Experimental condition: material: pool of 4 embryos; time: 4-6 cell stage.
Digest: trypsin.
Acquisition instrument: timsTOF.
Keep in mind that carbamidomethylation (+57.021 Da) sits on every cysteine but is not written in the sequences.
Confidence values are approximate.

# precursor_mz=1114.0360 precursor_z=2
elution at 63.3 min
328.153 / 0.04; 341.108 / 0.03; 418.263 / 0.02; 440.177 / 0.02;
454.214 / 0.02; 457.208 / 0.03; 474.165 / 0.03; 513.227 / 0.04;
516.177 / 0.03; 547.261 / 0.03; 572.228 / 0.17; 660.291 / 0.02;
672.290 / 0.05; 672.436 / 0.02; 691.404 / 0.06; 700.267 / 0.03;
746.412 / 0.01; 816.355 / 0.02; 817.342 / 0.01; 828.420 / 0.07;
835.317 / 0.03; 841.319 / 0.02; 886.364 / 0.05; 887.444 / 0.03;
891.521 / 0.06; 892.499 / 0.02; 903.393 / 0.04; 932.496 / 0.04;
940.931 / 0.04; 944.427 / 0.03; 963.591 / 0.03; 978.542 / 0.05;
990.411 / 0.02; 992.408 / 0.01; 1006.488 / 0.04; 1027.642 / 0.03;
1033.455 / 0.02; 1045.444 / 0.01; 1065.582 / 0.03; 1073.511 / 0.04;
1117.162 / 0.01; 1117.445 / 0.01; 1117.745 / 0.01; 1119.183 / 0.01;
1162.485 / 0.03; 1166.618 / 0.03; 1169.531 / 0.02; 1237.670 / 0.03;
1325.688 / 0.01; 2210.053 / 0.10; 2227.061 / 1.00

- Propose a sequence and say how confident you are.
  VNNEDPFSSATSSSISSVAVTK (0.99)

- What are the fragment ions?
  2227.061  prec
572.228  b5
828.420  y17++
891.521  y9
691.404  y7
886.364  b8-NH3
978.542  y10
903.393  b8
457.208  b4
1166.618  y12
1162.485  b11
1237.670  y13
1065.582  y11
990.411  b9
440.177  b4-NH3
418.263  y4
816.355  b7

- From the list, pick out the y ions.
  y4, y7, y9, y10, y11, y12, y13 and y17.